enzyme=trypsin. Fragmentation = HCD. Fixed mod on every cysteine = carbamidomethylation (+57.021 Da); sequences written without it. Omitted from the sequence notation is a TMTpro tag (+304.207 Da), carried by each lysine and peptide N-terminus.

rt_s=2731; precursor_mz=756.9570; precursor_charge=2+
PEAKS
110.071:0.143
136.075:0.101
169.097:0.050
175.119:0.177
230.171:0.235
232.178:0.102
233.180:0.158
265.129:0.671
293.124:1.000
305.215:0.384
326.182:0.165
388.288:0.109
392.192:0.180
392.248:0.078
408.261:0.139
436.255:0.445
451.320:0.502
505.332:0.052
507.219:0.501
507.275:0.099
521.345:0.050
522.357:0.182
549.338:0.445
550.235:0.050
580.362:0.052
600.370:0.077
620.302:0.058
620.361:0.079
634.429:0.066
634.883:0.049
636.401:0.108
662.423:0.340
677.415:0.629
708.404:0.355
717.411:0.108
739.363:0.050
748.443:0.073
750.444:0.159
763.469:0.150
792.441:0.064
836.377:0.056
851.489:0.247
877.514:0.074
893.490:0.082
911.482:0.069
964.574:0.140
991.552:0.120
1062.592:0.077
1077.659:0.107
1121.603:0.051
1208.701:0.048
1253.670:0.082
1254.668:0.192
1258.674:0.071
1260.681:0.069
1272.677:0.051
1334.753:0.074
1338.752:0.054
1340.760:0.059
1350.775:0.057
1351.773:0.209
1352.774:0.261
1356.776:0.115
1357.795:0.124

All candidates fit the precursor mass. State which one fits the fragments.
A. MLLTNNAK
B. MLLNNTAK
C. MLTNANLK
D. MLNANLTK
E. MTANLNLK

A; MLLTNNAK. In terms of matched b and y ions, the counts are 14 for A, 10 for B, 6 for C, 6 for D and 4 for E.

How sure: 99%
Assignments: y1 451.320; b1 436.255; b2 549.338; tag ion 305.215; b3 662.423; y5 851.489; y2 522.357; y4 750.444; b4 763.469; y6 964.574; a1 408.261; b6 991.552; y3 636.401; y7 1077.659; b7 1062.592; b5 877.514; precursor-NH3 2+ 748.443; a3 634.429; y2-NH3 505.332; a2 521.345